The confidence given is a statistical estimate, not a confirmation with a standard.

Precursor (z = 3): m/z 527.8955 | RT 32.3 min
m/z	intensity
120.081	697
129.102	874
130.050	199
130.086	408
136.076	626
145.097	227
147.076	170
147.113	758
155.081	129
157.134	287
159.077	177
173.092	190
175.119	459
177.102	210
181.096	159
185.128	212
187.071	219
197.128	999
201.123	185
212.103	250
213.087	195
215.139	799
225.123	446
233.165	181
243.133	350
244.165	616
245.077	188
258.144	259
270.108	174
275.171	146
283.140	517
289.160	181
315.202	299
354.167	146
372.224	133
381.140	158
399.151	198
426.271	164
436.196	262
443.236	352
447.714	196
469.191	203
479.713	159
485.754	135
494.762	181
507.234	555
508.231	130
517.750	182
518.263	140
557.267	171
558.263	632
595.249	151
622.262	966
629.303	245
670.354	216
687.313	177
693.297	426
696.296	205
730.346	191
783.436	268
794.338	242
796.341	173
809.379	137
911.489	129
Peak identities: 622.262 (y5), 215.139 (a2), 558.263 (y5-CH4SO), 507.234 (y4), 175.119 (y1), 225.123 (b2-H2O), 693.297 (y6), 443.236 (y4-CH4SO), 243.133 (b2), 436.196 (y3), 629.303 (y6-CH4SO), 794.338 (y7), 469.191 (b4-H2O), 730.346 (y7-CH4SO), 289.160 (y2), 354.167 (b3-H2O)
Candidate: ELEDATETADAM(+15.99)NR, probability 0.99
Modified residues: oxidation on M12 | Calculated monoisotopic mass: 1580.6624 Da | Bonds covered: 8 of 13 | Protein's organism: Homo sapiens | Residues the ladder does not order: E1-L2, E3-E7

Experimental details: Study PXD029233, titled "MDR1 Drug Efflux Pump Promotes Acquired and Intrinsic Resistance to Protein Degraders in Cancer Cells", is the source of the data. The biological material was derived from Homo sapiens. The sample: strain: SUM159; material: cancer cells; resistance: MZ1-resistant; extract: total proteome. Cleavage enzyme: trypsin. Fragmentation used: HCD.